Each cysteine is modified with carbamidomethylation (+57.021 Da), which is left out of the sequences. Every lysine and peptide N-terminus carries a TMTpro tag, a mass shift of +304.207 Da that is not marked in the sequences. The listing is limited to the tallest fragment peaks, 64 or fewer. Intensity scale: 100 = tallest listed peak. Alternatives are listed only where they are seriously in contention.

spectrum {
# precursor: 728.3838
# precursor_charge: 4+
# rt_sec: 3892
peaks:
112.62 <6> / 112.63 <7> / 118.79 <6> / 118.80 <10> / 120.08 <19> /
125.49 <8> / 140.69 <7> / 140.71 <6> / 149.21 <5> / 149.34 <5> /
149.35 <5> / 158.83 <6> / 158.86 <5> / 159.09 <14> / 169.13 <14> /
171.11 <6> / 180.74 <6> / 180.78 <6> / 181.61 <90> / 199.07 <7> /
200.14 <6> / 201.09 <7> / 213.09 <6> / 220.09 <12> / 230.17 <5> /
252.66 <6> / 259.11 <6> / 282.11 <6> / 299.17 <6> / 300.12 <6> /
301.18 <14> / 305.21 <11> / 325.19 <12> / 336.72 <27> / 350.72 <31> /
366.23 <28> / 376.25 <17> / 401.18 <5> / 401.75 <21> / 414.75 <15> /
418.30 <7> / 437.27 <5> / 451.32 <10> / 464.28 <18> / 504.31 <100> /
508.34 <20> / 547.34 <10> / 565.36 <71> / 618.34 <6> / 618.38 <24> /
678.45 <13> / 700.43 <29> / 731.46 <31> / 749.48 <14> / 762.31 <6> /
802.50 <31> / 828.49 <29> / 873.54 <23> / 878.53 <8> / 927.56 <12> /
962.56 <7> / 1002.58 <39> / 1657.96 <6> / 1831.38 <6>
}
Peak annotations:
y1 +K: 451.32
y2 +G: 508.34
y3 +G: 565.36
y4 +L: 678.45
y5 +A: 749.48
y6 +E: 878.53
b1 +A: 376.25
b2 +Q: 504.31
b4 +PV: 700.43
b5 +Q: 828.49
b6 +V: 927.56
int(PDS-H2O): 282.11
int(QVA): 299.17
int(PDS): 300.12
int(QPV): 325.19
int(PDSFWE): 762.31
imm(F): 120.08
imm(W): 159.09
cleaved tag: 305.21
Candidates, best first:
- AQPVQVAEGSEPDSFWEALGGK, almost certain, 99%
PTMs: only the fixed ones; Elemental formula: C118[13C]14H202N28[15N]4O41; Calculated mass: 2909.5056 Da; Precursor error: +0.2 ppm; Explained intensity: 40%; Protein: Gelsolin (GSN, Q3SX14); Protein's organism: Bos taurus; Precursor neutral mass: 2909.506 Da; Order not shown by the fragments: P3-V4, A7-W16

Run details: Species: Homo sapiens. Sample conditions: material: Merkel cell carcinoma cells. The enzyme used for digestion was trypsin. Spectra from Orbitrap Eclipse, fragmentation method HCD.